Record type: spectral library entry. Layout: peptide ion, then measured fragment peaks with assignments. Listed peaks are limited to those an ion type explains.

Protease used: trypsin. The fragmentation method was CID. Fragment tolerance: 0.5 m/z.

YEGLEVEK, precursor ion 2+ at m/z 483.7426
(147.09,3) <y1>,
(265.15,27) <a2>,
(276.17,2) <y2>,
(293.12,24) <b2>,
(350.22,3) <b3>,
(357.30,3) <y3-H2O>,
(504.23,6) <y4>,
(617.33,3) <y5>,
(674.36,100) <y6>,
(675.33,22) <y6 13C>,
(785.36,3) <y7-H2O>,
(803.42,8) <y7>,
(804.41,3) <y7 13C>
Estimated confidence: secure

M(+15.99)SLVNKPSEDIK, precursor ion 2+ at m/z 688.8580
(235.09,12) <b2>,
(242.27,8) <y2-H2O>,
(260.23,51) <y2>,
(330.13,8) <b3-H2O>,
(348.21,37) <b3>,
(375.24,8) <y3>,
(419.26,7) <a4>,
(429.22,28) <b4-H2O>,
(430.27,3) <b4-H2O 13C>,
(447.20,13) <b4>,
(448.19,4) <b4 13C>,
(504.33,3) <y4>,
(559.44,18) <b10^2+>,
(561.27,9) <b5>,
(562.39,3) <b5 13C>,
(606.51,11) <y11-H2O^2+>,
(816.44,36) <y7>,
(817.45,15) <y7 13C>,
(873.52,3) <b8>,
(912.49,6) <y8-H2O>,
(913.46,13) <y8-NH3>,
(914.57,5) <y8-NH3 13C>,
(930.47,98) <y8>,
(931.50,39) <y8 13C>,
(1002.39,10) <b9>,
(1003.49,5) <b9 13C>,
(1012.56,6) <y9-NH3>,
(1029.52,49) <y9>,
(1030.55,23) <y9 13C>,
(1099.55,6) <b10-H2O>,
(1100.49,7) <b10-NH3>,
(1101.43,3) <b10-NH3 13C>,
(1117.51,100) <b10>,
(1118.50,40) <b10 13C>,
(1142.68,9) <y10>,
(1143.68,4) <y10 13C>,
(1229.65,4) <y11>,
(1230.61,20) <b11>,
(1231.58,9) <b11 13C>
Estimated confidence: secure

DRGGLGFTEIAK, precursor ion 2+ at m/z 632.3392
(218.17,17) <y2>,
(255.20,4) <b2-NH3>,
(331.26,16) <y3>,
(460.33,6) <y4>,
(482.32,5) <b5-NH3>,
(499.27,10) <b5>,
(556.38,7) <b6>,
(703.35,22) <b7>,
(704.34,5) <b7 13C>,
(765.50,10) <y7>,
(766.49,6) <y7 13C>,
(786.38,9) <b8-H2O>,
(804.45,19) <b8>,
(915.45,4) <b9-H2O>,
(916.43,6) <b9-NH3>,
(933.45,100) <b9>,
(934.43,46) <b9 13C>,
(992.56,12) <y10>,
(993.62,5) <y10 13C>,
(1029.47,5) <b10-NH3>,
(1046.52,47) <b10>,
(1047.51,24) <b10 13C>,
(1089.62,8) <a11>,
(1117.57,50) <b11>,
(1118.57,30) <b11 13C>
Estimated confidence: secure